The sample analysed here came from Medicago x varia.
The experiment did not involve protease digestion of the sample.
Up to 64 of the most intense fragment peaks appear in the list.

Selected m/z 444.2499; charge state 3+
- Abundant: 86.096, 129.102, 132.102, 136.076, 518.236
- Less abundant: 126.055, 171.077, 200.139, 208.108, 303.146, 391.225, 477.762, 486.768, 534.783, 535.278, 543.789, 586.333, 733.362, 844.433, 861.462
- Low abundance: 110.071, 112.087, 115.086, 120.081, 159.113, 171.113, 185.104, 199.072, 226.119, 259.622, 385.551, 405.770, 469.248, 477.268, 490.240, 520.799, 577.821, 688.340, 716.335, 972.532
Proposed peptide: [-17.0265]-QSYRPTKKNIL
Estimated probability: 90%
Competing matches: none
Explained intensity: 61%; Bond coverage: 7 of 10
Peaks accounted for: 132.10 y1+, 199.07 b2+, 518.24 b4+, 259.62 b4++, 716.34 b6+, 844.43 b7+, 972.53 b8+, 486.77 b8++, 543.79 b9++, 477.76 b8-H2O++, 534.78 b9-H2O++, 535.28 b9-NH3++, 171.08 a2+, 490.24 a4+, 688.34 a6+, 86.10 L/I immonium, 112.09 R-NH3 immonium, 136.08 Y immonium